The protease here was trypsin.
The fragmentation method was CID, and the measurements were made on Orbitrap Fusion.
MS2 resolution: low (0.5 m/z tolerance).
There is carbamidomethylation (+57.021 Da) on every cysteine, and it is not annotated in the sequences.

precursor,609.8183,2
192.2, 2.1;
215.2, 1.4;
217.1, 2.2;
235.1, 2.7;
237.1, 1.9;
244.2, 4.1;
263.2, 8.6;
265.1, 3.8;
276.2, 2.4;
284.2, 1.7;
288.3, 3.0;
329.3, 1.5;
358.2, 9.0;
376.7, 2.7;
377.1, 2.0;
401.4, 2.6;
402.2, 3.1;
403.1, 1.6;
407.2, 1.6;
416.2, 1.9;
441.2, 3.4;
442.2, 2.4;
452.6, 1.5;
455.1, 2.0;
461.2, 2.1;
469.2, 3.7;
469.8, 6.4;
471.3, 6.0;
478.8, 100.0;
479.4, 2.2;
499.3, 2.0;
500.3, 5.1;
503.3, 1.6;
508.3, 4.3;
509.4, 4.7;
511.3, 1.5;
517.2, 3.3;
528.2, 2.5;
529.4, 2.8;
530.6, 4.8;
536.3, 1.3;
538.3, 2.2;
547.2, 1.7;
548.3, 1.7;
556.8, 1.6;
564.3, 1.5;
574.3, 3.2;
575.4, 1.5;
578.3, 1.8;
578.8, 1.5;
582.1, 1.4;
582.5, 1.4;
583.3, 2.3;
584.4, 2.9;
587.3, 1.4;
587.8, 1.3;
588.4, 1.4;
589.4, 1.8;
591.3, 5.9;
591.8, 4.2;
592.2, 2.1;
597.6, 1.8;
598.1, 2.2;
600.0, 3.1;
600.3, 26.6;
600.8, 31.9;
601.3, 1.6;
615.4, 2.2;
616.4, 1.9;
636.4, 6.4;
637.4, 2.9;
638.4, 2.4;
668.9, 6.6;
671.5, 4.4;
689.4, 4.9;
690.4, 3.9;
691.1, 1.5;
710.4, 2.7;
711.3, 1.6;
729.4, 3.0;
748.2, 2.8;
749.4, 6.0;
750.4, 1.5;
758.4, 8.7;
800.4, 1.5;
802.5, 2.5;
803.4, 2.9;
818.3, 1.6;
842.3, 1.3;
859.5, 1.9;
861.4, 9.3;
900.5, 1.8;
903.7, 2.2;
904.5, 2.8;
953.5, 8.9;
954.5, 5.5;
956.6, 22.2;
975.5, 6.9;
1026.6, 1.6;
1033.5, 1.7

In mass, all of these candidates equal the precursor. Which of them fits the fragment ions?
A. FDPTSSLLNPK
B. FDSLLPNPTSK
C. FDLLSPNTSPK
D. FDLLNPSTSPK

A, FDPTSSLLNPK. Matching the b and y ions to the spectrum gives 16 for A, 4 for B, 6 for C and 7 for D.

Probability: 99%
Matched peaks: y9^2+ 478.8 | precursor-H2O^2+ 600.8 | y9 956.6 | b8 861.4 | y3 358.2 | y7 758.4 | b2 263.2 | b9 975.5 | y4 471.3 | y6 671.5 | y2 244.2 | y5 584.4 | a2 235.1 | b4 461.2